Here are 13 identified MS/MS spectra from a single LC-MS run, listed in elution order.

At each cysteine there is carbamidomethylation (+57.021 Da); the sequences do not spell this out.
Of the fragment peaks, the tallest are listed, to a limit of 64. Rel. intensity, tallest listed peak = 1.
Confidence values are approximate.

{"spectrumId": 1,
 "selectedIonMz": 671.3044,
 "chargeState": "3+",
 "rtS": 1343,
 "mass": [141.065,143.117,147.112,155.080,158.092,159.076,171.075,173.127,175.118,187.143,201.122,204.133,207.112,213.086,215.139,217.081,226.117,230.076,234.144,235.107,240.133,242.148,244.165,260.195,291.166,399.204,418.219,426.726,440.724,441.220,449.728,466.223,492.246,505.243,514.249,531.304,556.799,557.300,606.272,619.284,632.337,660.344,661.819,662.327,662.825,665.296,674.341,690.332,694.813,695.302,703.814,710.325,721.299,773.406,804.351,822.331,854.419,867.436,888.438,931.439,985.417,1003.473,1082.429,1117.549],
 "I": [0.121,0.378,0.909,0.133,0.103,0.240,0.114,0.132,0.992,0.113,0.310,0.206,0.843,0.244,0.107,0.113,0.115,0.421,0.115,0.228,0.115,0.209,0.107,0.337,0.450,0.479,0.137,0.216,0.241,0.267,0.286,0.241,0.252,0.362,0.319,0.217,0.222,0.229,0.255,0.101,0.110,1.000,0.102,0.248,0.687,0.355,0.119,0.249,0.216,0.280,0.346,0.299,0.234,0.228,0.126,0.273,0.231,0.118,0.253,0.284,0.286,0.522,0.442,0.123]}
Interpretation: RNFIEHTEYTDAEDGSK
Chance of being right: 0.99
Annotation: 147.112 is y1, 234.144 is y2, 291.166 is y3, 399.204 is b6^2, 418.219 is b3, 440.724 is b7-H2O^2, 441.220 is b7-NH3^2, 449.728 is b7^2, 505.243 is b8-H2O^2, 514.249 is b8^2, 531.304 is b4, 606.272 is y6, 660.344 is b5, 665.296 is prec-H2O^3, 694.813 is b11-H2O^2, 695.302 is b11-NH3^2, 703.814 is b11^2, 721.299 is y7, 985.417 is y9

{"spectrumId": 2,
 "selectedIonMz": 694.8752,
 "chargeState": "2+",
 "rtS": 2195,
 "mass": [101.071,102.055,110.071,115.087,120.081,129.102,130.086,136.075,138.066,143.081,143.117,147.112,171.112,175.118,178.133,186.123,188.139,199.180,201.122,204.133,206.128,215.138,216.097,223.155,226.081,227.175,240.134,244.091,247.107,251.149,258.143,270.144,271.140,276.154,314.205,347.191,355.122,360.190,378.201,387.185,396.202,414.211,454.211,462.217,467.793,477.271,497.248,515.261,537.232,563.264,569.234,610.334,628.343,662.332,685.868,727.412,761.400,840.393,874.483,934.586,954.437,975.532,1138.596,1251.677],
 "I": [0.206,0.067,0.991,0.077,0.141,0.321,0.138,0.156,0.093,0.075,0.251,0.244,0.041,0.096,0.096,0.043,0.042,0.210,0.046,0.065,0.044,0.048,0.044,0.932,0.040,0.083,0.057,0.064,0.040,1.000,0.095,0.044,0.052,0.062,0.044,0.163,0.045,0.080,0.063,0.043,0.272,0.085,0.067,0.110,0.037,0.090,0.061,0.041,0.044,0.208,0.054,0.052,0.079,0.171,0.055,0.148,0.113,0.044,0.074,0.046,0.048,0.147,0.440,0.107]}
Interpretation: HLYTLVVTDAEK
Chance of being right: 0.99
Annotation: 102.055 is immonium E, 110.071 is immonium H, 129.102 is y1-H2O, 130.086 is y1-NH3, 136.075 is immonium Y, 147.112 is y1, 201.122 is int VT, 215.138 is int TL, 223.155 is a2, 251.149 is b2, 258.143 is y2-H2O, 276.154 is y2, 314.205 is int TLV, 347.191 is y3, 360.190 is int LYT-H2O, 378.201 is int LYT, 387.185 is int VTDA, 396.202 is b3-H2O, 414.211 is b3, 462.217 is y4, 477.271 is int YTLV, 497.248 is b4-H2O, 515.261 is b4, 563.264 is y5, 610.334 is b5-H2O, 628.343 is b5, 662.332 is y6, 685.868 is prec-H2O^2, 727.412 is b6, 761.400 is y7, 874.483 is y8, 975.532 is y9, 1138.596 is y10, 1251.677 is y11

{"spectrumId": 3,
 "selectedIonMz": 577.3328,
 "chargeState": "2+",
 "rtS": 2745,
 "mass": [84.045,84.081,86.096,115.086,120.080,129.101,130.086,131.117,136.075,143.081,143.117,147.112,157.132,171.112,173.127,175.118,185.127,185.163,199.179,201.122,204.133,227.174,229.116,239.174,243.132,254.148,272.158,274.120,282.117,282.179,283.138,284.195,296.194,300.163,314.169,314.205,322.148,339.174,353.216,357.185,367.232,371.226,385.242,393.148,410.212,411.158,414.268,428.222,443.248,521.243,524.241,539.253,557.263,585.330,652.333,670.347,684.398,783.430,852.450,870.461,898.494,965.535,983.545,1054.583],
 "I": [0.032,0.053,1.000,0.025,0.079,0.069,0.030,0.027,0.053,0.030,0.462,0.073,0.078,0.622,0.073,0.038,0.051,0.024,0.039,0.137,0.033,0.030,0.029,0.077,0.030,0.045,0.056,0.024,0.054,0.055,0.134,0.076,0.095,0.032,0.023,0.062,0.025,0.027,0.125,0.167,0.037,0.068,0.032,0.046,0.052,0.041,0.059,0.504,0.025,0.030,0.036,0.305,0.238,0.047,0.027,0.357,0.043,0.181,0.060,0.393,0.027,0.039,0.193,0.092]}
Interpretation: AAIDVVGNPLGK
Chance of being right: 0.99
Annotation: 84.081 is immonium K-NH3, 86.096 is immonium L/I, 115.086 is a2, 129.101 is y1-H2O, 130.086 is y1-NH3, 143.081 is b2, 147.112 is y1, 204.133 is y2, 414.268 is y4, 585.330 is y6, 684.398 is y7, 898.494 is y9

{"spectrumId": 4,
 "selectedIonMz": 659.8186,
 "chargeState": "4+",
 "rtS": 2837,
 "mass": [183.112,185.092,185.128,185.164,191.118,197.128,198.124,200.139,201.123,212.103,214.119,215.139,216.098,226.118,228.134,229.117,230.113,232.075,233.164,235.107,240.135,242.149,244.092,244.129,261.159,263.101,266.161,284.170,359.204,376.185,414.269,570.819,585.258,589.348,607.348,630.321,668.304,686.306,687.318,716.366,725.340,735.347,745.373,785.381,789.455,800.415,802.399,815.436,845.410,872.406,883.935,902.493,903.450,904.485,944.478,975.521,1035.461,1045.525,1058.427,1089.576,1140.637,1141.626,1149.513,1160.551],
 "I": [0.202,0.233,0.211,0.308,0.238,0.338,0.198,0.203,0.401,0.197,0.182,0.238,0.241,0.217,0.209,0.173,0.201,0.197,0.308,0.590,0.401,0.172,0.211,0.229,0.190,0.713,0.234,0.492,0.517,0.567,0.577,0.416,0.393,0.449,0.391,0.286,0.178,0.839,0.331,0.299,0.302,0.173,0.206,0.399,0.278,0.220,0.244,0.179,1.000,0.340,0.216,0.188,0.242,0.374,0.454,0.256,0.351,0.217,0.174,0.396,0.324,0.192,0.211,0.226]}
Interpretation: VNGNEDQIYTVDKDFLVTGEDHK
Chance of being right: 0.90
Annotation: 214.119 is b2, 266.161 is y2-H2O, 284.170 is y2, 585.258 is y5, 668.304 is y6-H2O, 686.306 is y6, 785.381 is y7, 802.399 is y14^2, 883.935 is y15^2, 1045.525 is y9, 1160.551 is y10

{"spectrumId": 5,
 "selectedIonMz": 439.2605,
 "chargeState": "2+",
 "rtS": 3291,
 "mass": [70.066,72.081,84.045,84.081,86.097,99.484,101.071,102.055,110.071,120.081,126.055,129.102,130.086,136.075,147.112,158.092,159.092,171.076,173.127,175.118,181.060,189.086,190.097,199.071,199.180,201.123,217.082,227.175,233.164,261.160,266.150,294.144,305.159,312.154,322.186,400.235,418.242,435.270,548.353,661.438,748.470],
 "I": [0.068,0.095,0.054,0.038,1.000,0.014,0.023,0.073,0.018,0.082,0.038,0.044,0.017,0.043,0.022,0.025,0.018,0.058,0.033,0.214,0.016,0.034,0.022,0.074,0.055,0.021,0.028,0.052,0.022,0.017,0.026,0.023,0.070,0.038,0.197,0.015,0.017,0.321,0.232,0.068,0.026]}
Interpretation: ESLLLFR
Chance of being right: 0.99
Annotation: 84.045 is immonium E-H2O, 86.097 is immonium L/I, 102.055 is a1, 120.081 is immonium F, 158.092 is y1-NH3, 173.127 is int SL-CO, 175.118 is y1, 189.086 is a2, 199.071 is b2-H2O, 199.180 is int LL-CO, 201.123 is int SL, 217.082 is b2, 227.175 is int LL, 233.164 is int LF-CO, 261.160 is int LF, 305.159 is y2-NH3, 312.154 is b3-H2O, 322.186 is y2, 418.242 is y3-NH3, 435.270 is y3, 548.353 is y4, 661.438 is y5, 748.470 is y6

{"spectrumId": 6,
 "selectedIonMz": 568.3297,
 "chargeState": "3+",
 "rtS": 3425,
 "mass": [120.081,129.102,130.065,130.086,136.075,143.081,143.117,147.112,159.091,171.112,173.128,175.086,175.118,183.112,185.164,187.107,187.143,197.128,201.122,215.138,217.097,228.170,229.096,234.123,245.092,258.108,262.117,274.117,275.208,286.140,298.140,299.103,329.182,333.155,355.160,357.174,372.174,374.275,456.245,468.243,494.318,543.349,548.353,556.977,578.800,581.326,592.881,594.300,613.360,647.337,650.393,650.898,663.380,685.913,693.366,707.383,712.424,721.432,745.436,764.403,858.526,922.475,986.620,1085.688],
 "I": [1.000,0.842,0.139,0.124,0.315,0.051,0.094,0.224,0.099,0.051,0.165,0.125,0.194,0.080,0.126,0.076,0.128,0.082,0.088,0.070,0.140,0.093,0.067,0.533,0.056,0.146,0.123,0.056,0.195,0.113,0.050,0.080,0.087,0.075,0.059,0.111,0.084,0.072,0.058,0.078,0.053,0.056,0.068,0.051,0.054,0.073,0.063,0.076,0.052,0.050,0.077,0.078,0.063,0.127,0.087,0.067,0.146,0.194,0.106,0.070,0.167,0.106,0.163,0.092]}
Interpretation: NFAADVVKLEEIVKK
Chance of being right: 0.99
Annotation: 120.081 is immonium F, 129.102 is y1-H2O, 130.086 is y1-NH3, 143.081 is int AA, 147.112 is y1, 228.170 is int VK, 234.123 is a2, 245.092 is b2-NH3, 258.108 is int AAD, 262.117 is b2, 275.208 is y2, 286.140 is int ADV, 333.155 is b3, 357.174 is int AADV, 372.174 is int LEE, 374.275 is y3, 543.349 is y9^2, 592.881 is y10^2, 650.393 is y11^2, 650.898 is y11^2 13C, 685.913 is y12^2, 712.424 is y13-H2O^2, 721.432 is y13^2, 745.436 is y6, 858.526 is y7, 986.620 is y8, 1085.688 is y9

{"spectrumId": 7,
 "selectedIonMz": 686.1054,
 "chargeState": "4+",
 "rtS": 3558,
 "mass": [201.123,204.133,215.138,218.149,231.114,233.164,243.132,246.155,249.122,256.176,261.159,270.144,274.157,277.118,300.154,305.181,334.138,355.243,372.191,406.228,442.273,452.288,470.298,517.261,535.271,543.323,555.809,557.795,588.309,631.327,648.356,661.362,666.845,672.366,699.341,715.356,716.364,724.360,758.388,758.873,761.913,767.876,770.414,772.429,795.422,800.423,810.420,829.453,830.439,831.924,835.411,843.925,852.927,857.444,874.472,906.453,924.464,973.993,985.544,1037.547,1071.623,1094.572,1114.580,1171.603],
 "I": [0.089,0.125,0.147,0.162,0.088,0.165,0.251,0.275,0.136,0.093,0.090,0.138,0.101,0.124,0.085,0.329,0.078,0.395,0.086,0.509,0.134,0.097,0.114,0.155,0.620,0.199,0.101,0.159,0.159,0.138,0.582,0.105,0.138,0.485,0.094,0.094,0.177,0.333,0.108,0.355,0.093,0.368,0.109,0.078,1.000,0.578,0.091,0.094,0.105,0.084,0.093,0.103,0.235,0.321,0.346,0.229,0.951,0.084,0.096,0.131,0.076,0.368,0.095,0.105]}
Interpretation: RVVSTEQGKEFADSLGIEFLETSAK
Chance of being right: 0.99
Annotation: 201.123 is y2-NH3, 215.138 is int IE-CO, 218.149 is y2, 233.164 is int FL-CO, 243.132 is int IE, 249.122 is int EF-CO, 256.176 is b2, 261.159 is int FL, 277.118 is int EF, 300.154 is int GIE, 305.181 is y3, 334.138 is int FAD, 355.243 is b3, 406.228 is y4, 442.273 is b4, 517.261 is y5-H2O, 535.271 is y5, 543.323 is b5, 557.795 is b10^2, 631.327 is b11^2, 648.356 is y6, 666.845 is b12^2, 672.366 is b6, 715.356 is b13-H2O^2, 724.360 is b13^2, 758.873 is b14-H2O^2, 767.876 is b14^2, 772.429 is a7, 795.422 is y7, 800.423 is b7, 829.453 is a8, 843.925 is b16-H2O^2, 852.927 is b16^2, 857.444 is b8, 906.453 is y8-H2O, 924.464 is y8, 973.993 is b18^2, 985.544 is b9, 1037.547 is y9, 1094.572 is y10, 1114.580 is b10

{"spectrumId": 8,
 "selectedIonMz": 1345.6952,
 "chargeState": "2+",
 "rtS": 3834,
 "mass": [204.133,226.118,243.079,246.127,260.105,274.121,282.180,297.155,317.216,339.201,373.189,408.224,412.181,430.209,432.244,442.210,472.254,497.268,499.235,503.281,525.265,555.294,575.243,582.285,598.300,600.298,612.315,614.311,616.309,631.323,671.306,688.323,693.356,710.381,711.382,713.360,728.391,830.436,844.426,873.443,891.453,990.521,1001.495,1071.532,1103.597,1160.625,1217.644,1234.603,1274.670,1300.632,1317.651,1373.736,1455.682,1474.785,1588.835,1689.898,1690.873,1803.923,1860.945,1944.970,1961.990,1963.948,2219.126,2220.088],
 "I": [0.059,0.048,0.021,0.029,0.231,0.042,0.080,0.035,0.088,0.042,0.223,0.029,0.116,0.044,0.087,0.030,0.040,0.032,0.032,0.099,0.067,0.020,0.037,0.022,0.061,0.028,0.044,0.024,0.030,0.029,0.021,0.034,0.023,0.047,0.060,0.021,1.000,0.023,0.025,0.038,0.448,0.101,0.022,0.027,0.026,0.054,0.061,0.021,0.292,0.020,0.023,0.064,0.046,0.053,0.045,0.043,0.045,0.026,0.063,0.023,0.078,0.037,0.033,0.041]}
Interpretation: VCIVGSITGNTNTVGGGLVYPQADLGK
Chance of being right: 0.99
Annotation: 204.133 is y2, 226.118 is int PQ, 246.127 is int CI-CO, 260.105 is b2, 274.121 is int CI, 297.155 is int PQA, 317.216 is y3, 373.189 is b3, 412.181 is int PQAD, 430.209 is int CIVG, 432.244 is y4, 472.254 is b4, 503.281 is y5, 525.265 is int PQADL, 582.285 is int PQADLG, 598.300 is b6-H2O, 614.311 is y6-NH3, 616.309 is b6, 710.381 is y7-H2O, 711.382 is b7-H2O, 728.391 is y7, 830.436 is b8, 873.443 is y8-H2O, 891.453 is y8, 990.521 is y9, 1001.495 is b10, 1103.597 is y10, 1160.625 is y11, 1217.644 is y12, 1274.670 is y13, 1317.651 is b13, 1373.736 is y14, 1474.785 is y15, 1588.835 is y16, 1803.923 is y18, 1860.945 is y19, 1944.970 is b20-H2O, 1961.990 is y20, 2219.126 is y23

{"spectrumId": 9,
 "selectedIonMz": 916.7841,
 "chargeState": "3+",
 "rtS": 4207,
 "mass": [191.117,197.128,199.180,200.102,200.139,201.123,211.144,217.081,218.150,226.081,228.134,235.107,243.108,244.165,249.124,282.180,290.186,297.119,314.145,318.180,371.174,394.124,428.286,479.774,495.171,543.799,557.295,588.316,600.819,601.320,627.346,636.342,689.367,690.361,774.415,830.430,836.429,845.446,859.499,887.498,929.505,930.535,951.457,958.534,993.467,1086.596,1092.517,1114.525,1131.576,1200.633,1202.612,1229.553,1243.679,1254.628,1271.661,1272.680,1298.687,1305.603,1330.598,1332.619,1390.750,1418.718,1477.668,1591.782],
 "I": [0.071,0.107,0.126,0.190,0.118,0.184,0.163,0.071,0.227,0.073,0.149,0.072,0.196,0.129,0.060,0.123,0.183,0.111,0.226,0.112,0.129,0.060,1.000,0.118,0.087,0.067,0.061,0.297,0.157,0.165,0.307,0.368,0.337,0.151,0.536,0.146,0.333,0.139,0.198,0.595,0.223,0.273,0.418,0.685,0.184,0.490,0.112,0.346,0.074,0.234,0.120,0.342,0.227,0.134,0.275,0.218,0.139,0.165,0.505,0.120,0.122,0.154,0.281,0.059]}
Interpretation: LIREDFLAQNAFTDYDFTCPLAK
Chance of being right: 0.99
Annotation: 199.180 is a2, 200.102 is int AQ, 200.139 is y2-H2O, 201.123 is y2-NH3, 211.144 is int PL, 217.081 is int TD, 218.150 is y2, 243.108 is int QN, 249.124 is int FT, 282.180 is int PLA, 314.145 is int AQN, 371.174 is int CPL, 394.124 is int DYD, 428.286 is y4, 479.774 is b8^2, 495.171 is int TDYD, 543.799 is b9^2, 588.316 is y5, 600.819 is b10^2, 601.320 is b10^2 13C, 627.346 is b5, 636.342 is b11^2, 689.367 is y6, 774.415 is b6, 836.429 is y7, 859.499 is a7, 887.498 is b7, 930.535 is a8, 951.457 is y8, 958.534 is b8, 1086.596 is b9, 1114.525 is y9, 1200.633 is b10, 1229.553 is y10, 1243.679 is a11, 1254.628 is b11-NH3, 1271.661 is b11, 1330.598 is y11, 1477.668 is y12

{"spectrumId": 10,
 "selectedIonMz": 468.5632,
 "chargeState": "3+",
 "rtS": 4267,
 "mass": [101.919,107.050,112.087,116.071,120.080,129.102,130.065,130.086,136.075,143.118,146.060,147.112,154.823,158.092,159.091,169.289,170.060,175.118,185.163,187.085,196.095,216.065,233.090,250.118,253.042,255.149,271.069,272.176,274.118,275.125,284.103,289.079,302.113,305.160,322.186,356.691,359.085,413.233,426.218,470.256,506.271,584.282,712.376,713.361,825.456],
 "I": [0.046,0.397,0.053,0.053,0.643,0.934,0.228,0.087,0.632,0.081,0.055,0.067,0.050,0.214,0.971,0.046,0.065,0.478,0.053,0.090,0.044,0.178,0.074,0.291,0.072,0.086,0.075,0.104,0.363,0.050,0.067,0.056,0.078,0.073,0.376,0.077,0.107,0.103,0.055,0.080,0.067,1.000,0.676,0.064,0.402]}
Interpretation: NYDWLKDFFR
Chance of being right: 0.99
Annotation: 112.087 is immonium R-NH3, 120.080 is immonium F, 136.075 is immonium Y, 158.092 is y1-NH3, 159.091 is immonium W, 175.118 is y1, 250.118 is a2, 274.118 is int DW-CO, 302.113 is int DW, 305.160 is y2-NH3, 322.186 is y2, 356.691 is y5^2, 413.233 is y6^2, 506.271 is y7^2, 584.282 is y4, 712.376 is y5, 825.456 is y6

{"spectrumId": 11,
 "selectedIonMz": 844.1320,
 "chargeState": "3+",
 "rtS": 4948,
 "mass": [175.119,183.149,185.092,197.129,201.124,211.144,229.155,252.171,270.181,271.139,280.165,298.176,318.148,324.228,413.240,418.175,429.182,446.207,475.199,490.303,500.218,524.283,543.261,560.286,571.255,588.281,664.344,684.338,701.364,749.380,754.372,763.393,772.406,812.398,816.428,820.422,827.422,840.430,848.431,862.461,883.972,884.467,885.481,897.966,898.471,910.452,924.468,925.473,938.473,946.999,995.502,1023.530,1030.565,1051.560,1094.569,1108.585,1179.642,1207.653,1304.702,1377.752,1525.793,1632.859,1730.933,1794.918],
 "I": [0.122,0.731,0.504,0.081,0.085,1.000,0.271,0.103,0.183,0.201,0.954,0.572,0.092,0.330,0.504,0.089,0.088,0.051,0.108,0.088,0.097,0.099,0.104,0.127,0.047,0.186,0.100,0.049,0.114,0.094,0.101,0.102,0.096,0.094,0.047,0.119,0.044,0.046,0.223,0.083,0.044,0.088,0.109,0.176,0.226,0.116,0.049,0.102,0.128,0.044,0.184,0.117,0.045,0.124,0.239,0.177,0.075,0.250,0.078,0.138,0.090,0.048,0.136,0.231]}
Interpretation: AAQM[Oxidation]GILALM[Oxidation]VHEQLGVPIIPSLP
Chance of being right: 0.99
Annotation: 211.144 is y2-H2O, 229.155 is y2, 270.181 is int LGV, 271.139 is b3, 298.176 is y3-H2O, 318.148 is int M[Oxidation]GI, 324.228 is int PII, 413.240 is y4, 418.175 is b4, 446.207 is int QM[Oxidation]GI, 475.199 is b5, 524.283 is b6-CH4SO, 560.286 is a6, 571.255 is b6-NH3, 588.281 is b6, 684.338 is b7-NH3, 701.364 is b7, 754.372 is b14-H2O^2, 772.406 is b8, 848.431 is b16^2, 885.481 is b9, 897.966 is b17^2, 898.471 is b17^2 13C, 1730.933 is b17-CH4SO, 1794.918 is b17

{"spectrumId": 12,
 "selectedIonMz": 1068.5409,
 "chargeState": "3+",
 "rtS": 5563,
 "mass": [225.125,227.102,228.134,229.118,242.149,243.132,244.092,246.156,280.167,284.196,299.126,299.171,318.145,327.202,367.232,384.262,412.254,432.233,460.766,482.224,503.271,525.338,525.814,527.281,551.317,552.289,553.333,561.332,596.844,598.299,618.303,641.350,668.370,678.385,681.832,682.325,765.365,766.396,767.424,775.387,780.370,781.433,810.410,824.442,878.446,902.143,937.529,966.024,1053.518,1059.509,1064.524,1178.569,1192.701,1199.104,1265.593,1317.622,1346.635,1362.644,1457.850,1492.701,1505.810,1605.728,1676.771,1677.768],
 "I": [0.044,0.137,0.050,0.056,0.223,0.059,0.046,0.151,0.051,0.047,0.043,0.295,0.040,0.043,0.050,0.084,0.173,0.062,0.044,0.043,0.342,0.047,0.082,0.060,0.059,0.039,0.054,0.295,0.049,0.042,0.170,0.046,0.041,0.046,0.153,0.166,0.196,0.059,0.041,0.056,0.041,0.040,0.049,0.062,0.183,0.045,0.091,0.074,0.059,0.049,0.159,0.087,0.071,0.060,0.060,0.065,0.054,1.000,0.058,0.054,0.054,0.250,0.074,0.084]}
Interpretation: LQGLIDPTVIAAYATANEPSNGELFDAWAR
Chance of being right: 0.99
Annotation: 225.125 is b2-NH3, 227.102 is int EP, 229.118 is int ID, 242.149 is b2, 243.132 is int EL, 244.092 is int NE, 246.156 is y2, 284.196 is int GLI, 299.171 is b3, 384.262 is a4, 412.254 is b4, 432.233 is y3, 503.271 is y4, 525.338 is b5, 553.333 is int PTVIAA, 618.303 is y5, 681.832 is y12^2, 765.365 is y6, 878.446 is y7, 937.529 is b9, 1064.524 is y9, 1178.569 is y10, 1192.701 is b12, 1265.593 is y11, 1362.644 is y12, 1605.728 is y14, 1676.771 is y15, 1677.768 is y15 13C

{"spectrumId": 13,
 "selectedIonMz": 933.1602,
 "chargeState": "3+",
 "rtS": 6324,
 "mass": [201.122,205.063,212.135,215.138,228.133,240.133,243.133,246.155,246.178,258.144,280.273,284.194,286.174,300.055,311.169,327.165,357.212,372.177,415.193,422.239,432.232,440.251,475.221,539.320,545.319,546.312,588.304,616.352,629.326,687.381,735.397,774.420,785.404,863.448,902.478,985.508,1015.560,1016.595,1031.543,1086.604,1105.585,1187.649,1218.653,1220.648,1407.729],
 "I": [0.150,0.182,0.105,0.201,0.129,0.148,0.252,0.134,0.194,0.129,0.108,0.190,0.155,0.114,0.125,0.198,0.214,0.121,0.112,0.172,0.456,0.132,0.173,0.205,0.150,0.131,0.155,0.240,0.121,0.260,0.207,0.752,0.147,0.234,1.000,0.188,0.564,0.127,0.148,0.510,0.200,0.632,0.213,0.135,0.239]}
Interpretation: TVGSIVVM[Oxidation]IDLVM[Oxidation]GYTAIQSAAIWAR
Chance of being right: 0.99
Annotation: 201.122 is b2, 205.063 is int M[Oxidation]G, 240.133 is b3-H2O, 246.155 is y2, 258.144 is b3, 286.174 is int TAI, 327.165 is b4-H2O, 357.212 is int VGSI, 432.232 is y3, 440.251 is b5-H2O, 475.221 is int VM[Oxidation]ID, 539.320 is b6-H2O, 545.319 is y4, 616.352 is y5, 774.420 is y7, 902.478 is y8, 1015.560 is y9, 1031.543 is b10, 1086.604 is y10, 1187.649 is y11, 1407.729 is y13

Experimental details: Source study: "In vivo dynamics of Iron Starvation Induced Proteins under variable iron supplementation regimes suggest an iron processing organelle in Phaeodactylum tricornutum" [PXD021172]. The sample was prepared from Phaeodactylum tricornutum. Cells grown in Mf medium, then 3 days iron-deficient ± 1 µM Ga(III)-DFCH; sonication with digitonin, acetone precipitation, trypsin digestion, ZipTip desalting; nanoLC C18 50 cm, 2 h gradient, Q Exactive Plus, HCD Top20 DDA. Protease: trypsin. The experiment used Q Exactive Plus as its mass spectrometer.